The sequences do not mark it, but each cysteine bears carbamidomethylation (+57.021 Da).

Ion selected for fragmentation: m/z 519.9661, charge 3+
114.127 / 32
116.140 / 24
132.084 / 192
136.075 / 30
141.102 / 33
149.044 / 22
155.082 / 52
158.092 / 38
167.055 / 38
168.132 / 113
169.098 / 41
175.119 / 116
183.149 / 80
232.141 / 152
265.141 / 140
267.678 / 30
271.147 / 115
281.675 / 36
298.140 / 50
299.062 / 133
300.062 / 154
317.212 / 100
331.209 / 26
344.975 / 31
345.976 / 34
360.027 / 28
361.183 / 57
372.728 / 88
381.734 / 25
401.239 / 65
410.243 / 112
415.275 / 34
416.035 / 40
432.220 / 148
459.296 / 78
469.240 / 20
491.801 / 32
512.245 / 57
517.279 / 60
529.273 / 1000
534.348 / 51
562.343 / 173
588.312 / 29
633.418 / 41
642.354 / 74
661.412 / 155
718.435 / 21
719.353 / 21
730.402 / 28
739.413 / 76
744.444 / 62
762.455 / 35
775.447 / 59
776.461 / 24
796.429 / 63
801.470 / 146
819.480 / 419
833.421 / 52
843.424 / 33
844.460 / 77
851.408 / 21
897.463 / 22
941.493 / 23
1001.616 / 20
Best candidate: (me2)-MK(me2)VFVTGPLPAEGR, good, 90%
Elemental formula: C72H120N18O18S; Calculated mass: 1556.8749 Da; Protein's organism: Mus musculus; Neutral mass: 1556.876 Da; Order not fixed by the main ion series: M1-V3
Labelled peaks:
  132.084 a1
  141.102 int. PA-CO
  155.082 int. GP
  158.092 y1-NH3
  169.098 int. PA
  175.119 y1
  232.141 y2
  265.141 y5++
  281.675 b4++
  298.140 int. PAE
  331.209 b5++
  361.183 y3
  372.728 b6-H2O++
  381.734 b6++
  401.239 b7-H2O++
  410.243 b7++
  415.275 b3
  432.220 y4
  512.245 y5-NH3
  529.273 y5
  534.348 a4
  562.343 b4
  633.418 a5
  642.354 y6
  661.412 b5
  739.413 y7
  744.444 b6-H2O
  762.455 b6
  796.429 y8
  801.470 b7-H2O
  819.480 b7

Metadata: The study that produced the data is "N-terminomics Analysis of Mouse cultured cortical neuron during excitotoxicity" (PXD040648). Biological source: Mus musculus. Conditions of this sample: strain: C57BL/6; material: primary cortical neurons (embryonic, 7 days in vitro); medium: neurobasal medium with B27; extract: N-terminal peptide enrichment (TAILS); fraction: fraction 1. Protease for the digest: trypsin. Acquired on LTQ Orbitrap with HCD.